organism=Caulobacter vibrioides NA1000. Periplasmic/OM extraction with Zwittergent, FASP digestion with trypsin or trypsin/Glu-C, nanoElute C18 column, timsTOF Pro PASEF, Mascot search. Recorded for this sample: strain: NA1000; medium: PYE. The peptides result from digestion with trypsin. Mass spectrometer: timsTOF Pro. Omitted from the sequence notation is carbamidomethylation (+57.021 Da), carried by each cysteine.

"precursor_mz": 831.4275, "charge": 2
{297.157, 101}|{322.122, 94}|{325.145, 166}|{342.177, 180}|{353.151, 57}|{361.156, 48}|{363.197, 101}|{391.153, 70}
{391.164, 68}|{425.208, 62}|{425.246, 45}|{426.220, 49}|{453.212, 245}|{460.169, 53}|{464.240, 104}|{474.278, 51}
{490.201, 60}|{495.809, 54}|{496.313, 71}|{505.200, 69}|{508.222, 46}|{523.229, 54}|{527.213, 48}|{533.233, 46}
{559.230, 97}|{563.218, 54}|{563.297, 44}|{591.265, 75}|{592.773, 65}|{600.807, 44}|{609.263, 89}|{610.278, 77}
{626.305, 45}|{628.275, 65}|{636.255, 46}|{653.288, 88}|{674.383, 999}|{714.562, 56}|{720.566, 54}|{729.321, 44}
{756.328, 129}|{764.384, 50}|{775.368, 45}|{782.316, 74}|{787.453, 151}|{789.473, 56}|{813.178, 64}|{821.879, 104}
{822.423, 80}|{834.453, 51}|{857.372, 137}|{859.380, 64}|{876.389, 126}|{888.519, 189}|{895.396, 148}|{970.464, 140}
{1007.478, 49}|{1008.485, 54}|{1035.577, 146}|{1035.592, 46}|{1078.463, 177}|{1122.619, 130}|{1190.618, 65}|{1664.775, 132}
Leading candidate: [Gln->pyro-Glu]-QNVQSSFTLPLTSTR (99%)
Molecular formula: C72H116N20O25 | Theoretical neutral mass: 1660.8420 Da | Precursor mass error: -1.0 ppm | Backbone bonds with an ion: 9 of 14 | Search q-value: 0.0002 | Organism: Caulobacter vibrioides | Order taken from the database: Q1-V3, P10-L11, S13-R15
Annotated peaks:
ion	m/z
y6	674.383
b4	453.212
y8	888.519
int. NVQ	342.177
b3	325.145
y7	787.453
y9	1035.577
b9-H2O	970.464
b8-H2O	857.372
y10	1122.619
b7-H2O	756.328
y4	464.240
a3	297.157
y3	363.197
b6-H2O	609.263
p-H2O++	822.423